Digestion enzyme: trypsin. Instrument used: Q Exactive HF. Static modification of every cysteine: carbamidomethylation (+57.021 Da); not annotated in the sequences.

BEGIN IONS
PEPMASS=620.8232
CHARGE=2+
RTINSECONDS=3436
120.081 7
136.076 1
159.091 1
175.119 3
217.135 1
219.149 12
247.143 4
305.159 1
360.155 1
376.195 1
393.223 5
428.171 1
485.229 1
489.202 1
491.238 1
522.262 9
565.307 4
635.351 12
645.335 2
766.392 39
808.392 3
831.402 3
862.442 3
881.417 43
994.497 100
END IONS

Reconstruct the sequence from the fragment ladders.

Taking the precursor at m/z 620.8232 with its charge of 2+, we get a neutral mass of 1239.632 Da.

y series read C-terminus first; origin at water plus a proton (19.018):
y1 175.119: +156.101 = R
y3 393.223: +218.104 = a mass that would fit A + F
y4 522.262: +129.039 = E
y5 635.351: +113.089 = L/I
y6 766.392: +131.041 = M
y7 881.417: +115.025 = D
y8 994.497: +113.080 = L/I
Last y -> MH+ (whole peptide): 246.14 = a mass that would fit F + V

These singly charged ions give only part of the sequence: {246.14}LDMLE{218.104}R. L = Leu or Ile.

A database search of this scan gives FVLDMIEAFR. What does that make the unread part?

Gap 246.14 -> FV (246.137)
Gap 218.104 -> AF (218.106)
Calculated mass 1239.632 Da; observed 1239.632 Da.

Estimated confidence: 99%
Explained peaks:
mz,ion
994.497,y8
881.417,y7
766.392,y6
635.351,y5
219.149,a2
522.262,y4
120.081,immonium F
393.223,y3
247.143,b2
175.119,y1
489.202,int(DMIE)
305.159,y2-NH3
360.155,int(LDM)
376.195,y3-NH3